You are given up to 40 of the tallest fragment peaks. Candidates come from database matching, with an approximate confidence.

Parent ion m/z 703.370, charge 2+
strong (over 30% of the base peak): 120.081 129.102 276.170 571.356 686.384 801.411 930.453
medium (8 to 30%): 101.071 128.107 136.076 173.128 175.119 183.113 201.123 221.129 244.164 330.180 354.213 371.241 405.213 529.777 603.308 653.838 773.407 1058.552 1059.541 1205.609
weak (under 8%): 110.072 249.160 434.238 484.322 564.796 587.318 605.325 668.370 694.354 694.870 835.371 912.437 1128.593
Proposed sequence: VTFKEDN[+0.9840]SLPVR
Est. probability: 99%
Backbone bonds with an ion: 10 of 11
Assigned peaks: {"120.081": "imm F", "173.128": "a2", "175.119": "y1", "183.113": "b2-H2O", "201.123": "b2", "276.170": "internal FK", "330.180": "b3-H2O", "354.213": "y3-NH3", "371.241": "y3", "405.213": "internal FKE", "484.322": "y4", "529.777": "y9^2", "571.356": "y5", "587.318": "b5-H2O", "603.308": "y10^2", "605.325": "b5", "653.838": "y11^2", "668.370": "y6-H2O", "686.384": "y6", "694.354": "parent-H2O^2", "801.411": "y7", "835.371": "b7", "912.437": "y8-H2O", "930.453": "y8", "1058.552": "y9", "1205.609": "y10"}

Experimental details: Enzyme used for proteolysis: trypsin. The fragmentation method was HCD, and the measurements were made on Q Exactive HF.